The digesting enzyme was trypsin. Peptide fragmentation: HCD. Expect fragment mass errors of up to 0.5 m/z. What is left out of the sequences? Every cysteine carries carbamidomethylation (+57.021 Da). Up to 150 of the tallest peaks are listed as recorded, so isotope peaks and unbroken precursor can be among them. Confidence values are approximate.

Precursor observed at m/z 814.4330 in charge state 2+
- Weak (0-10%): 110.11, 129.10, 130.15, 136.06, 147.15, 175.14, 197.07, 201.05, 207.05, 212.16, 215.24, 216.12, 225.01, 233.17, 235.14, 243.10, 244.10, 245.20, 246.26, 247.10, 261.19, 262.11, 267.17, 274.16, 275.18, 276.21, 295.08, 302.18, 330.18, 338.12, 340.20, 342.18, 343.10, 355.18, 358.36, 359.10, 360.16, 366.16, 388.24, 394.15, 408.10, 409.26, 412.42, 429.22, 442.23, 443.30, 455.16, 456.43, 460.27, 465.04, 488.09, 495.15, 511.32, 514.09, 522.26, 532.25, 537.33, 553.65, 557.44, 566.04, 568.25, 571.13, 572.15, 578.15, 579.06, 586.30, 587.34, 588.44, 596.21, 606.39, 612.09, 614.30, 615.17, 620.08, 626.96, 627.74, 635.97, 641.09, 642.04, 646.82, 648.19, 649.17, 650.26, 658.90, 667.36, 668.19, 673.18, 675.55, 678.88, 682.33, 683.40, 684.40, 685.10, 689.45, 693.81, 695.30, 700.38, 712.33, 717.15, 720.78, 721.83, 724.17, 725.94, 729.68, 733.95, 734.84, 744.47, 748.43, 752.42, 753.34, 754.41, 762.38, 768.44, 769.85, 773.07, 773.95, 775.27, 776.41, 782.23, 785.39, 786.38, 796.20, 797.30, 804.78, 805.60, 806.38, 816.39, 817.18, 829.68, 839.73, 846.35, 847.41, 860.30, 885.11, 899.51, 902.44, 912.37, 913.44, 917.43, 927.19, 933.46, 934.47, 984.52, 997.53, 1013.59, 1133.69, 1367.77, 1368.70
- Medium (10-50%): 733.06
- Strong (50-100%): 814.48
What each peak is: immonium H at 110.11; y1 at 175.14; a2 at 233.17; b2-H2O at 243.10; y2 at 246.26; b2 at 261.19; a3 at 330.18; b3-H2O at 340.20; y3 at 359.10; b4 at 495.15; y5 at 586.30; y11(2+) at 635.97; a6 at 667.36; y6 at 683.40; y12(2+) at 684.40; b6 at 695.30; y13(2+) at 733.06; b7 at 782.23; precursor-H2O(2+) at 805.60; y8 at 933.46; y8 isotope at 934.47; y10 at 1133.69; y12 at 1367.77; y12 isotope at 1368.70
Peptide: YPPHSLSYPVQIAR [99%]
Formula: C76H114N20O20; Bond coverage: 11 of 13